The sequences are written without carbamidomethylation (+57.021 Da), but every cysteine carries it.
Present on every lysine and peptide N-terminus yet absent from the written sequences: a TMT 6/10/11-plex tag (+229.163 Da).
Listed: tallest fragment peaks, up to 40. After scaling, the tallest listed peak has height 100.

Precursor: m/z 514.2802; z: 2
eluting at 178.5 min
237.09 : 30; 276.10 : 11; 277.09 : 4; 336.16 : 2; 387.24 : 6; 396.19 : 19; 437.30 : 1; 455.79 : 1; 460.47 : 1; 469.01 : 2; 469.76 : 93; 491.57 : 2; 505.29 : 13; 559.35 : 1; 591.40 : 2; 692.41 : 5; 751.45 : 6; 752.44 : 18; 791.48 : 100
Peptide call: MVMTVFA (0.98)
Modifications: only the fixed ones
Calculated mass: 1026.5445 Da
Share of listed intensity explained: 47%
Bond coverage: 3 of 6
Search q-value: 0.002
Termini: one end was not made by the enzyme
Order not fixed by the main ion series: M1-M3, F6-A7
Fragment ions: {"y2": 237.09, "p-18^2": 505.29, "b3": 591.40, "b4": 692.41, "b5": 791.48}

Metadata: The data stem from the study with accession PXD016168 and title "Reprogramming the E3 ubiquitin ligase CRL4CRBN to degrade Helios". The sample derives from Homo sapiens. The sample: run type: fraction series; strain: Jurkat; material: cells; health: T-cell acute lymphoblastic leukemia cell line; time: 4 hours; tmt channels: vehicle (DMSO) x3, ALV1 1 µM, ALV2 1 µM; fraction: 3. The proteins were cleaved with trypsin. Mass spectrometer Orbitrap Fusion Lumos, fragmentation CID. The fragment scans are low resolution (about ±0.5 m/z).